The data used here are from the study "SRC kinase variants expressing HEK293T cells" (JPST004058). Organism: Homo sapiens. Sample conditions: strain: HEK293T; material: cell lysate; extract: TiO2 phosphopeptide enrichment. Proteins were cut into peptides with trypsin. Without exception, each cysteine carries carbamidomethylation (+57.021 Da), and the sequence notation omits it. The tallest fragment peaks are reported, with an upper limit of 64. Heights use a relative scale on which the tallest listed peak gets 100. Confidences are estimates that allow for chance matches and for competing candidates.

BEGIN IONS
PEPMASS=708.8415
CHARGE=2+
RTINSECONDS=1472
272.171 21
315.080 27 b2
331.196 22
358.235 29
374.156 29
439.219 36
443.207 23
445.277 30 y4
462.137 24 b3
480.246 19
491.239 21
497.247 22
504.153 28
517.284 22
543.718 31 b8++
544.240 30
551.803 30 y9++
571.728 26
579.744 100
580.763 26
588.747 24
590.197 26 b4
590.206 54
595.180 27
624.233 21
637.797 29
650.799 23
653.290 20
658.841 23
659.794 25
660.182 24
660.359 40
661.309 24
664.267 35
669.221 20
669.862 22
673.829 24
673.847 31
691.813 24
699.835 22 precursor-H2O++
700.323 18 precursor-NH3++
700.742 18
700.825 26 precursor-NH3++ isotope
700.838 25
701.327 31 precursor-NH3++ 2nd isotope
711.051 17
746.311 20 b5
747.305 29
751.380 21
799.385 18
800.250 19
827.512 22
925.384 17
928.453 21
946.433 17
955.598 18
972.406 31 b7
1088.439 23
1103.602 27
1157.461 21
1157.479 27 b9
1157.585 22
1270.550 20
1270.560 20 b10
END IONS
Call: AY(+79.97)FQRPENALK [99%]
PTMs: phosphorylation on Y2 | Calculated monoisotopic mass: 1415.6599 Da | Precursor error: +6.1 ppm | Intensity explained: 22% | Protein match: Eukaryotic translation initiation factor 3 subunit A (EIF3A, Q14152) | Protein positions: 3-13 | Species: Homo sapiens | Measured neutral mass: 1415.668 Da | Termini: one end was not made by the enzyme